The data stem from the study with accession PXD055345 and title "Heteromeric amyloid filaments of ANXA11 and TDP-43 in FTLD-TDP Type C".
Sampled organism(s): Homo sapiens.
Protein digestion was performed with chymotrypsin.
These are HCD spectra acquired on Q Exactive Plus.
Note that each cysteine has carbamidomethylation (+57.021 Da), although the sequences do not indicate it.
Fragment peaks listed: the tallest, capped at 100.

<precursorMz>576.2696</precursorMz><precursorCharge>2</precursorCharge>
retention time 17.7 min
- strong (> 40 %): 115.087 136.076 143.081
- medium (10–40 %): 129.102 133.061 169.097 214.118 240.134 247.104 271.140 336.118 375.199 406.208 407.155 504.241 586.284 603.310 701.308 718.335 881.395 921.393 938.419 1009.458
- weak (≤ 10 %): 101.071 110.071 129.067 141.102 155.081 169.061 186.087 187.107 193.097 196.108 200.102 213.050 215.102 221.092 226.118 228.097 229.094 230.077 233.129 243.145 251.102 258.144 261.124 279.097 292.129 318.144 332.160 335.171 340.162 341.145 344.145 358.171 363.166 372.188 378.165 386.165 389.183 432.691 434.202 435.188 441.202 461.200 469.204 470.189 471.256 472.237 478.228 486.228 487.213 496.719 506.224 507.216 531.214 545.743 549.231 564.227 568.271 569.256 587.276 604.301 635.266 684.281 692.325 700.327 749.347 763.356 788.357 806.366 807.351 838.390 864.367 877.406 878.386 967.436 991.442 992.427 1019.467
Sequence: AAAGYDVEKNN, confident
Precursor mass error: -0.7 ppm
Explained intensity: 78%
Backbone bonds with an ion: 9 of 10
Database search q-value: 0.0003
Observed mass: 1150.525 Da
Order not fixed by the main ion series: none
Interpreted peaks: int(AG-CO) (101.071), a2 (115.087), int(AG) (129.067), y1 (133.061), imm. Y (136.076), b2 (143.081), int(DV-CO) (187.107), int(GY-CO) (193.097), b3-H2O (196.108), int(AAG) (200.102), b3 (214.118), int(DV) (215.102), int(GY) (221.092), y2-H2O (229.094), y2-NH3 (230.077), int(EK-H2O) (240.134), a4 (243.145), y2 (247.104), int(YD-CO) (251.102), int(EK) (258.144), b4 (271.140), int(YD) (279.097), int(AGY) (292.129), int(GYD) (336.118), int(DVE) (344.145), y3-NH3 (358.171), int(AAGY) (363.166), int(EKN) (372.188), y3 (375.199), int(YDV) (378.165), a5 (406.208), int(AGYD) (407.155), y7-NH3++ (432.691), b5 (434.202), int(GYDV) (435.188), y7++ (441.202), y8-NH3++ (461.200), int(VEKN) (471.256), int(DVEK) (472.237), y4-H2O (486.228), y4-NH3 (487.213), y9-NH3++ (496.719), y4 (504.241), b6-H2O (531.214), b6 (549.231), y5-NH3 (586.284), y5 (603.310), y6-H2O (700.327), y6-NH3 (701.308), y6 (718.335), y7-NH3 (864.367), y7 (881.395), y8-NH3 (921.393), y8 (938.419), y9-H2O (991.442), y9-NH3 (992.427), y9 (1009.458)